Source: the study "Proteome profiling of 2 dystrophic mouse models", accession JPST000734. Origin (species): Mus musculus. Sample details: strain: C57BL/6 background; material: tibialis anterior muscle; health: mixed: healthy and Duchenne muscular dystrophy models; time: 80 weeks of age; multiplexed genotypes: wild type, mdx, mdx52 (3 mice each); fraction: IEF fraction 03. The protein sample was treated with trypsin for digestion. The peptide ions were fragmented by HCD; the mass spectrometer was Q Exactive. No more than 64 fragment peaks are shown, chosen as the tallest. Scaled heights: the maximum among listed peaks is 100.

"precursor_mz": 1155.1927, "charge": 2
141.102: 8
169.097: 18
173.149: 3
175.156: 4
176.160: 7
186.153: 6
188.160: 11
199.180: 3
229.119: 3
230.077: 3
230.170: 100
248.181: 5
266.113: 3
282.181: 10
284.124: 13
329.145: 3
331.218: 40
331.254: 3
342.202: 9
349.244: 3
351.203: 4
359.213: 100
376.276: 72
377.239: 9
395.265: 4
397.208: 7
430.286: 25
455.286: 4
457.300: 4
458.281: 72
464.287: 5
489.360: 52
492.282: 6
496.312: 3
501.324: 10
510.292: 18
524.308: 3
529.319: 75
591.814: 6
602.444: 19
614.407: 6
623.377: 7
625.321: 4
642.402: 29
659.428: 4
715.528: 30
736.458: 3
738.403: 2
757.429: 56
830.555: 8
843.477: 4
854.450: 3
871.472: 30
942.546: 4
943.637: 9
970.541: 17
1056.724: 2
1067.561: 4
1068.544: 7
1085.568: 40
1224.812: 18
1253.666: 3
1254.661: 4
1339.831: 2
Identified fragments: tag ion (230.170); b1 (359.213); b3 (529.319); b2 (458.281); y1 (376.276); b5 (757.429); y2 (489.360); a1 (331.218); b8 (1085.568); b6 (871.472); y4 (715.528); b4 (642.402); a2 (430.286); y3 (602.444); y9 (1224.812); int PA (169.097); int PAILD (510.292); b7 (970.541); int DPA (284.124); a3 (501.324); int PAI (282.181); y6 (943.637); int ILD (342.202); y5 (830.555); int PA-CO (141.102); int DPAI (397.208); b8-NH3 (1068.544); int PAILDL (623.377); a4 (614.407); a7 (942.546); b10 13C (1254.661); b8-H2O (1067.561); a6 (843.477); int ILDL (455.286); int PAIL (395.265); b10 (1253.666); int LD (229.119); int DN (230.077); b6-NH3 (854.450); int DNV (329.145); y10 (1339.831); y7 (1056.724)
ID: (+229.16)-EVALDNVDPAILDLIIK(+229.16) - 99%
Modified residues: a TMT 6/10/11-plex tag on the N-terminus and a TMT 6/10/11-plex tag on K17 | Formula: C100[13C]8H183N21[15N]2O31 | Calculated monoisotopic mass: 2308.3659 Da | Mass error: +2.1 ppm | Intensity explained: 90% | Cleavages seen: 15 of 16 | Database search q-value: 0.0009 | Organism: Mus musculus | Order not fixed by the main ion series: P9-A10